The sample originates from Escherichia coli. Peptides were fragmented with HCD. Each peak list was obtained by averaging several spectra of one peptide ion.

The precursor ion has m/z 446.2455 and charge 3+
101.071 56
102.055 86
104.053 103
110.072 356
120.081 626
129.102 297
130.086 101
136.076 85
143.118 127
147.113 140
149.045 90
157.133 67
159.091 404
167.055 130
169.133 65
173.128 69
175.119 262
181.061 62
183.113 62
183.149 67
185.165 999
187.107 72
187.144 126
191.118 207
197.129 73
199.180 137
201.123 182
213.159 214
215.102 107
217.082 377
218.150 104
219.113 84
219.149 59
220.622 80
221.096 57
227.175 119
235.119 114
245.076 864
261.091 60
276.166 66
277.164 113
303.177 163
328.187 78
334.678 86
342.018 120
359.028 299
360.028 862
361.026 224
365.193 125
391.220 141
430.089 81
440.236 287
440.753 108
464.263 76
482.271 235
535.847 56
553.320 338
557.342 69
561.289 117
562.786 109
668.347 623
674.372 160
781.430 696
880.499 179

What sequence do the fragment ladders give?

Precursor m/z = 446.2455, charge = 3+, neutral mass = 1335.715 Da.

We read the y series from the C-terminus, starting from water plus a proton (19.018):
y1 175.119: +156.101 = R
y2 303.177: +128.058 = Q
y3 440.236: +137.059 = H
y4 553.320: +113.084 = L/I
y5 668.347: +115.027 = D
y6 781.430: +113.083 = L/I
y7 880.499: +99.069 = V
Interval from the last y ion to the full peptide (MH+): 456.22 = residues left unassigned

From a start of one proton (1.007), the b ions read from the N-terminal end:
b2 213.159: +212.152 = a gap, perhaps L/I + V
b3 328.187: +115.028 = D

Joining the ladders at b 328.187 and y 880.499: 129.04 = E

Result: (212.152 Da)DEVLDLHQR, incomplete where a mass is shown. Leu and Ile weigh the same, so both are written L.

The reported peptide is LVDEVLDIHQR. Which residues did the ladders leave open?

212.152 Da is LV, whose residues add up to 212.152.
Calculated mass 1335.715 Da; observed 1335.715 Da.

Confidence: 99%
Annotation:
- Imm-Q, 101.071
- Imm-E, 102.055
- Imm-H, 110.072
- y1, 175.119
- a2, 185.165
- b2, 213.159
- y3++, 220.622
- y4++, 277.164
- y2, 303.177
- b3, 328.187
- y5++, 334.678
- y6++, 391.220
- y3, 440.236
- y7++, 440.753
- y4, 553.320
- y9++, 562.786
- y5, 668.347
- y6, 781.430
- y7, 880.499